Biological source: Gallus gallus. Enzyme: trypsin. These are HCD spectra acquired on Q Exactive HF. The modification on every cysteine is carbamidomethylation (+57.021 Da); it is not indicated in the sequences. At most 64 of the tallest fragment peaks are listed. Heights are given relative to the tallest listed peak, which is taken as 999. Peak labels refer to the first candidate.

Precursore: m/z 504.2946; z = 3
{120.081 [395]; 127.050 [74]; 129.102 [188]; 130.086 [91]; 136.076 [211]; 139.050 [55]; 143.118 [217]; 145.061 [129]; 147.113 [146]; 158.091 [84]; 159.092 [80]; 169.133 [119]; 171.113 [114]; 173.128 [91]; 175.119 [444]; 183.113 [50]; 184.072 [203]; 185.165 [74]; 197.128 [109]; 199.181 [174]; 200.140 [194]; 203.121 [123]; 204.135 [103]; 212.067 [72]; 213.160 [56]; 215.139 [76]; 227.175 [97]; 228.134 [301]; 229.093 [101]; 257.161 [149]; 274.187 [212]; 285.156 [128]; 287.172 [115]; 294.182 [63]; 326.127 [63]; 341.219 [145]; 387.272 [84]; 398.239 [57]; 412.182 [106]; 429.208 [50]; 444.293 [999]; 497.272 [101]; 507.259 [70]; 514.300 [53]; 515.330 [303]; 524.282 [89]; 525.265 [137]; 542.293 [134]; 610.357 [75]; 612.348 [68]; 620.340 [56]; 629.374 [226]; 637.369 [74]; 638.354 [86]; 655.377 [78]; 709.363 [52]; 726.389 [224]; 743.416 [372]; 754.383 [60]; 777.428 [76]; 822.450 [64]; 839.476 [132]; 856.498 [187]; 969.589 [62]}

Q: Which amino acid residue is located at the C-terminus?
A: R, that is, arginine.

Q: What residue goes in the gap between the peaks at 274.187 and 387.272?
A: Difference 113.085, in line with leucine or isoleucine (L/I) (residue mass 113.084).

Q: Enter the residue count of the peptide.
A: Length: 15 residues.

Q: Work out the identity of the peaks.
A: 175.119 y1+, 274.187 y2+, 387.272 y3+, 444.293 y4+, 515.330 y5+, 629.374 y6+, 743.416 y7+, 856.498 y8+, 969.589 y9+, 145.061 b2+, 429.208 b5+, 542.293 b6+, 655.377 b7+, 158.091 y1-NH3+, 257.161 y2-NH3+, 612.348 y6-NH3+, 726.389 y7-NH3+, 839.476 y8-NH3+, 127.050 b2-H2O+, 184.072 b3-H2O+, 412.182 b5-NH3+, 524.282 b6-H2O+, 525.265 b6-NH3+, 637.369 b7-H2O+, 638.354 b7-NH3+, 514.300 a6+, 143.118 int GL-CO, 171.113 int GL, 185.165 int IV-CO, 199.181 int LL-CO, 200.140 int LN-CO, 213.160 int IV, 227.175 int LL, 228.134 int LN, 229.093 int NN, 285.156 int GLN, 341.219 int LNL, 398.239 int GLNL

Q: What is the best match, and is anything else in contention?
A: GSGLNLLINNAGIVR
Confidence in the match: secure, 99%
Runners-up: none

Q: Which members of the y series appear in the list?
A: y1, y2, y3, y4, y5, y6, y7, y8 and y9.

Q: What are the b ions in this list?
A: b2, b5, b6 and b7.